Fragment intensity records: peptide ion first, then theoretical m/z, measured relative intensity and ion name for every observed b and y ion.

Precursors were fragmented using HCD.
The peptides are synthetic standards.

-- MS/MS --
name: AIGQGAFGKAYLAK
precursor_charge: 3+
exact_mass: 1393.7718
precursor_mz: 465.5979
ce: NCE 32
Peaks
605.833   1000 <y12++>
1025.578   670 <y10+>
897.519   600 <y8+>
750.451   570 <y7+>
513.293   510 <y10++>
147.113   470 <y1+>
185.128   450 <b2+>
218.150   450 <y2+>
565.334   290 <y5+>
449.263   190 <y8++>
494.297   190 <y4+>
331.234   150 <y3+>
968.556   130 <y9+>
484.782   120 <y9++>
577.322   100 <y11++>
693.429   100 <y6+>
1064.552   80 <b11+>
589.322   60 <b12++>
242.150   50 <b3+>
375.729   50 <y7++>
662.375   40 <y13++>
347.218   30 <y6++>
901.489   20 <b10+>

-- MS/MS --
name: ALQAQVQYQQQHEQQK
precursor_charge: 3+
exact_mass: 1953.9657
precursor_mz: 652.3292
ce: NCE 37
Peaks
185.128   1000 <b2+>
669.331   966 <y5+>
313.187   796 <b3+>
1216.571   678 <y9+>
532.273   559 <y4+>
925.449   390 <y7+>
1053.507   390 <y8+>
608.789   356 <y9++>
147.113   339 <y1+>
797.390   322 <y6+>
722.352   288 <y11++>
403.230   237 <y3+>
275.171   220 <y2+>
384.224   220 <b4+>
1344.629   203 <y10+>
672.818   153 <y10++>
821.900   136 <y13++>
1443.698   136 <y11+>
786.382   85 <y12++>
527.257   68 <y8++>
512.283   51 <b5+>
335.169   34 <y5++>
463.228   34 <y7++>

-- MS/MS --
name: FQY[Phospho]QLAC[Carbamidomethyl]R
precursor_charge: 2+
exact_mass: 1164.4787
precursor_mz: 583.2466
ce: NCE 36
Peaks
890.359   1000 <y6+>
406.187   650 <y3+>
519.271   440 <y4+>
647.329   390 <y5+>
335.150   330 <y2+>
276.134   320 <b2+>
175.119   280 <y1+>
519.164   130 <b3+>
1018.418   50 <y7+>
509.712   30 <y7++>
647.223   30 <b4+>

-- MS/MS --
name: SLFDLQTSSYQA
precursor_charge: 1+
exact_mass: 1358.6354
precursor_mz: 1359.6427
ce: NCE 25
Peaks
805.409   1000 <b7+>
704.361   825 <b6+>
576.303   670 <b5+>
784.347   557 <y7+>
1270.595   557 <b11+>
656.289   505 <y6+>
1142.536   495 <b10+>
892.441   464 <b8+>
463.219   268 <b4+>
1159.527   268 <y10+>

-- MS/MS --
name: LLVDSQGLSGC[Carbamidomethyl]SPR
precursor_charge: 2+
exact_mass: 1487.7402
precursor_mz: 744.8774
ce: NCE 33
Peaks
227.175   1000 <b2+>
833.393   810 <y8+>
663.288   610 <y6+>
1163.511   600 <y11+>
1048.484   380 <y10+>
1262.579   340 <y12+>
576.256   280 <y5+>
961.452   230 <y9+>
776.372   180 <y7+>
272.172   140 <y2+>
359.204   120 <y3+>
441.271   80 <b4+>
326.244   70 <b3+>
519.234   50 <y4+>
175.119   40 <y1+>
417.200   30 <y8++>
713.383   30 <b7+>
528.303   20 <b5+>
1375.663   20 <y13+>
524.746   10 <y10++>
631.793   10 <y12++>
656.361   10 <b6+>

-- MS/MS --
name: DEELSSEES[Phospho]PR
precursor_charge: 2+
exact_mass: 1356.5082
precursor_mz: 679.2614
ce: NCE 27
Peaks
871.319   1000 <y7+>
374.119   870 <b3+>
245.077   620 <b2+>
784.287   400 <y6+>
984.403   370 <y8+>
272.172   250 <y2+>
487.203   130 <b4+>
1113.446   120 <y9+>
574.235   90 <b5+>
697.255   90 <y5+>
439.170   80 <y3+>
661.268   80 <b6+>
568.213   70 <y4+>
175.119   50 <y1+>

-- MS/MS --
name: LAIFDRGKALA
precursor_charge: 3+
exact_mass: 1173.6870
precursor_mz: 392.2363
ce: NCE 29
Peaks
495.790   1000 <y9++>
531.309   860 <y10++>
185.128   840 <b2+>
877.489   660 <y8+>
439.248   550 <y8++>
203.139   340 <y2+>
451.266   330 <b8++>
486.785   250 <b9++>
730.421   180 <y7+>
615.394   80 <y6+>
308.200   60 <y6++>
365.714   40 <y7++>
274.176   30 <y3+>
901.525   30 <b8+>
990.573   20 <y9+>

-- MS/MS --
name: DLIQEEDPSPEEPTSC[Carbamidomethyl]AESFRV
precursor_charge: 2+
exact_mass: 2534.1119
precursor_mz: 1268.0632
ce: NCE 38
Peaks
1153.531   1000 <y10+>
229.118   810 <b2+>
508.288   370 <y4+>
342.202   330 <b3+>
955.430   200 <y8+>
708.367   180 <y6+>
274.187   160 <y2+>
1282.573   150 <y11+>
1508.669   140 <y13+>
868.398   130 <y7+>
637.330   120 <y5+>
421.256   90 <y3+>
470.261   90 <b4+>
599.304   90 <b5+>
754.838   60 <y13++>
1056.478   50 <y9+>
728.346   30 <b6+>
1692.753   30 <y15+>
1595.701   20 <y14+>

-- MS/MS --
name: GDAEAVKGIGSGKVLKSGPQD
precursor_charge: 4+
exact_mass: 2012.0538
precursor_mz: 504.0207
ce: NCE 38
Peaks
173.056   1000 <b2+>
744.389   869 <y7+>
735.917   658 <y15++>
359.156   631 <y3+>
631.305   605 <y6+>
134.045   526 <y1+>
244.093   447 <b3+>
843.457   447 <y8+>
671.870   421 <y14++>
503.210   263 <y5+>
586.817   263 <y12++>
416.178   211 <y4+>
429.242   158 <y13+++>
490.947   158 <y15+++>
547.649   132 <y17+++>
728.357   132 <b8+>
262.103   105 <y2+>
486.280   105 <y9++>
558.306   105 <y11++>
584.660   105 <b19+++>
590.663   105 <y18+++>
785.452   105 <y16++>
820.970   105 <y17++>
1172.627   105 <y12+>
373.135   53 <b4+>
444.173   53 <b5+>
643.359   53 <y13++>
799.449   53 <b17++>
1028.573   53 <y10+>
1342.733   53 <y14+>
543.241   26 <b6+>
885.491   26 <y18++>

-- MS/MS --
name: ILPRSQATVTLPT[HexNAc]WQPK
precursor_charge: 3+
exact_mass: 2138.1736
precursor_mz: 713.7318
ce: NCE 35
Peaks
244.166   1000 <y2+>
1180.705   590 <b11+>
147.113   350 <y1+>
1067.621   280 <b10+>
766.457   260 <b7+>
227.175   230 <b2+>
959.483   210 <y6+>
966.573   190 <b9+>
867.505   170 <b8+>
372.224   90 <y3+>
534.314   50 <b10++>
558.303   50 <y4+>

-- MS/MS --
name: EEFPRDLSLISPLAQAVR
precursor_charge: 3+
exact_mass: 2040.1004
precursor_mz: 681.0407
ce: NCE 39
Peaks
754.457   1000 <y7+>
841.489   670 <y8+>
544.320   620 <y5+>
657.404   370 <y6+>
1087.542   370 <b9+>
974.458   290 <b8+>
175.119   250 <y1+>
473.283   170 <y4+>
377.732   160 <y7++>
954.573   140 <y9+>
345.224   100 <y3+>
259.092   90 <b2+>
774.342   80 <b6+>
1287.658   60 <b11+>
1200.626   50 <b10+>
274.187   40 <y2+>
659.315   30 <b5+>
818.481   30 <y15++>
887.426   30 <b7+>
892.015   20 <y16++>
1067.657   10 <y10+>

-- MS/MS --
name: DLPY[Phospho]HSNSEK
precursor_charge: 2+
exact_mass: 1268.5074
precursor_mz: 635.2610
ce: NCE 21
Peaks
521.206   1000 <y8++>
577.748   190 <y9++>
1041.404   90 <y8+>
229.118   40 <b2+>
701.321   20 <y6+>
1123.409   20 <b9+>
147.113   10 <y1+>
564.262   10 <y5+>
944.351   10 <y7+>